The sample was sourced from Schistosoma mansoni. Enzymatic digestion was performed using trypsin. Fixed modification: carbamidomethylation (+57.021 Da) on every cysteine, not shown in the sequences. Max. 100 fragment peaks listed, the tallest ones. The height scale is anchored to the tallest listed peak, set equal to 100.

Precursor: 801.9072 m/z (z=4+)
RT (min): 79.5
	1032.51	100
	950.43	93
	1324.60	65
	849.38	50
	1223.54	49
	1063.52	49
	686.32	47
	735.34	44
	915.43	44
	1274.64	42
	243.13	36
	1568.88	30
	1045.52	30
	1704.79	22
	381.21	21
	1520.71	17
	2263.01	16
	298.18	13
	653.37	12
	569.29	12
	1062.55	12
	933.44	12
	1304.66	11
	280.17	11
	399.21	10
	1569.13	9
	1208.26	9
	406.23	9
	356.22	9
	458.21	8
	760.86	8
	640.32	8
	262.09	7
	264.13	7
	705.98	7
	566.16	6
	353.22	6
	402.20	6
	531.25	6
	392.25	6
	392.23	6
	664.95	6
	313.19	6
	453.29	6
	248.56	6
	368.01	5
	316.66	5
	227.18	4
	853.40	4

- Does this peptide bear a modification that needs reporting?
  The answer is no.

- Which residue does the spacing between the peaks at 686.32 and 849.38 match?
  With a residue mass of 163.06, tyrosine (Y) matches the gap of 163.06.

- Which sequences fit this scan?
  DTGKFWPTVIELLPSPVTCITYSAESHR (99%)

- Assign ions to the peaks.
  399.21: y3, 686.32: y6, 849.38: y7, 950.43: y8, 1063.52: y9, 1223.54: y10, 1324.60: y11, 1520.71: y13, 760.86: y13++, 1704.79: y15, 402.20: b4, 735.34: b6, 933.44: b8, 1032.51: b9, 1274.64: b11, 531.25: b5-H2O, 915.43: b8-H2O, 1062.55: b19-H2O++, 227.18: internal-LL, 243.13: internal-IE, 262.09: internal-TC, 280.17: internal-PTV-H2O, 298.18: internal-PTV, 356.22: internal-IEL, 381.21: internal-PSPV, 458.21: internal-PVTC

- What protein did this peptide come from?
  Putative wd-repeat protein (A0A3Q0KGU6), residues 56 to 83.

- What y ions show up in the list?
  y3, y6, y7, y8, y9, y10, y11, y13 and y15.

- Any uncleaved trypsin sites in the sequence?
  It contains 1, located after K4.